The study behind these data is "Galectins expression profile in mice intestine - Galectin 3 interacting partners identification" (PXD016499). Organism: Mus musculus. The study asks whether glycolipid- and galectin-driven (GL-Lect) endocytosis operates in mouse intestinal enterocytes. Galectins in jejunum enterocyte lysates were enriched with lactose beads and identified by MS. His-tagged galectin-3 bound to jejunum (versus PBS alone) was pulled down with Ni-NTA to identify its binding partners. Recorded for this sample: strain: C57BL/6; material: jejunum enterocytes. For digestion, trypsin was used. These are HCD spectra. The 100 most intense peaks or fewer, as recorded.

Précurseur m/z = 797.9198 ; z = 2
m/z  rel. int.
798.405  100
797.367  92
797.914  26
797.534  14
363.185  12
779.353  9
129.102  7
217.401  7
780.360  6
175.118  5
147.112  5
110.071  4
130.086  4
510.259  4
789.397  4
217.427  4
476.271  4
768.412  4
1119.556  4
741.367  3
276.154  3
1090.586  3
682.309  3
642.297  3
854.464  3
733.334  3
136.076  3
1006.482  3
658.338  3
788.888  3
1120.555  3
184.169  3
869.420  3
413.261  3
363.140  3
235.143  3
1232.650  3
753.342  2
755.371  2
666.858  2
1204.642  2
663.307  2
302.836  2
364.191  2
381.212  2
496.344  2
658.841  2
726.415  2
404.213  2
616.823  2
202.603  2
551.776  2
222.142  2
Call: VYQNHVQHLISEK
ID confidence: 0.99
Other possibilities: none in contention
Modified residues: none
Monoisotopic mass: 1593.8263 Da
From protein: Rho GTPase-activating protein 5 (Arhgap5, P97393)
Position in protein: 413-425
Observed mass: 1593.825 Da
Residues whose order the peaks leave open: V1-Y2
What each peak is: y1 147.11, y2 276.15, y3 363.19, y4 476.27, y6 726.42, y7 854.46, y9 1090.59, y10 1204.64, y11(2+) 666.86, b5 642.30, b6 741.37, b7 869.42, b8 1006.48, b9 1119.56, b10 1232.65, b10(2+) 616.82, y1-H2O 129.10, y1-NH3 130.09, y11-NH3(2+) 658.34, b9-NH3(2+) 551.78, a2 235.14, p-NH3(2+) 789.40, p(2+) 797.91, immonium H 110.07, immonium Y 136.08, y3+i 364.19, y11-NH3(2+)+i 658.84, b9+i 1120.56